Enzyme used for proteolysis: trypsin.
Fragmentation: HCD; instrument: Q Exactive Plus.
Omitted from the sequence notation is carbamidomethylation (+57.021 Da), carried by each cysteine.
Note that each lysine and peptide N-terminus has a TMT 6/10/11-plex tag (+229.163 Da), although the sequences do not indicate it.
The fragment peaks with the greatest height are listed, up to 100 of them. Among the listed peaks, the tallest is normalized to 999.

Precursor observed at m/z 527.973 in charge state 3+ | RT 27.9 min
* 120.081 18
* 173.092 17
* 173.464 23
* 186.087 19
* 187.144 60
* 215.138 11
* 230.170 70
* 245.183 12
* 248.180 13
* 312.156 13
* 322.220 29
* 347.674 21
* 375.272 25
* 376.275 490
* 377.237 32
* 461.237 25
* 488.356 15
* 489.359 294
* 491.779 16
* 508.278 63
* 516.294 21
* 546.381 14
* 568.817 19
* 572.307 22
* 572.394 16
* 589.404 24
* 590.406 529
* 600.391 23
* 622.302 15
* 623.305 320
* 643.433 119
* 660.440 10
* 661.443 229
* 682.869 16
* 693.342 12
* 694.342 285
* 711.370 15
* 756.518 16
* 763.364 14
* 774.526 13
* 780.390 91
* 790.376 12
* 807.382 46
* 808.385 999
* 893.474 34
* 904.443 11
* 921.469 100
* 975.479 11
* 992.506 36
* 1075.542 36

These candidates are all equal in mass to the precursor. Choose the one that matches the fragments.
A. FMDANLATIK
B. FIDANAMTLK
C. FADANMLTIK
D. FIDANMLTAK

Choice A (FMDANLATIK).

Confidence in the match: 0.99
Annotation:
- imm. F, 120.081
- int AT, 173.092
- int AN, 186.087
- int TI-CO, 187.144
- int TI, 215.138
- whole tag, 230.170
- y2²⁺, 245.183
- y4-H2O²⁺, 322.220
- y1, 376.275
- b1, 377.237
- y2, 489.359
- b2, 508.278
- y3-H2O, 572.394
- y3, 590.406
- b3, 623.305
- y4-H2O, 643.433
- y4, 661.443
- b4, 694.342
- y5-H2O, 756.518
- y5, 774.526
- a5, 780.390
- b5-H2O, 790.376
- b5, 808.385
- a6, 893.474
- b6-NH3, 904.443
- b6, 921.469
- b7-NH3, 975.479
- b7, 992.506
- b8-H2O, 1075.542